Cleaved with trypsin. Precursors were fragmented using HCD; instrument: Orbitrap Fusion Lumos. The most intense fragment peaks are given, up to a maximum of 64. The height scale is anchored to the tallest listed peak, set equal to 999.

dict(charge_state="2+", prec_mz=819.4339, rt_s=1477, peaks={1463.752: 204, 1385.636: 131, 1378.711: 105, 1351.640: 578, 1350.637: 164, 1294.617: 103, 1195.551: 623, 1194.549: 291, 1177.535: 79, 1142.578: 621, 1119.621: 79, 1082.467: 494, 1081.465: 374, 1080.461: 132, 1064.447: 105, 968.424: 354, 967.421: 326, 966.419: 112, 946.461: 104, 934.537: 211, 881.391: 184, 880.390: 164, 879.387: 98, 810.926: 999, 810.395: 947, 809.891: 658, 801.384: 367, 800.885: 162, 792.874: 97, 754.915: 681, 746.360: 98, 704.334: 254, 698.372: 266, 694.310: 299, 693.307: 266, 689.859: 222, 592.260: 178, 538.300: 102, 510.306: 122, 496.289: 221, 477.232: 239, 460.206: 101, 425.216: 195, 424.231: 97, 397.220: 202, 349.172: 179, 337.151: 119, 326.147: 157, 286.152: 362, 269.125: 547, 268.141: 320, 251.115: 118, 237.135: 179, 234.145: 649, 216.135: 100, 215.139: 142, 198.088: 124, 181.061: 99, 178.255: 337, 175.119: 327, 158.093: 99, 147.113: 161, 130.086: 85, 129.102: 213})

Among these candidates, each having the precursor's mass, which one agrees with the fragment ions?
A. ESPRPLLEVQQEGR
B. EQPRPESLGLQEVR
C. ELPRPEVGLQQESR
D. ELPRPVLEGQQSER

Answer: D

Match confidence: high
Ions assigned: y1-NH3 = 158.093 | y1 = 175.119 | a2 = 215.139 | y2-H2O = 286.152 | b4 = 496.289 | y12-NH3++ = 689.859 | y12++ = 698.372 | y6 = 704.334 | y13++ = 754.915 | precursor-NH3++ = 810.926 | b8 = 934.537 | y8 = 946.461 | b10 = 1119.621 | y10 = 1142.578 | y12-NH3 = 1378.711 | b13 = 1463.752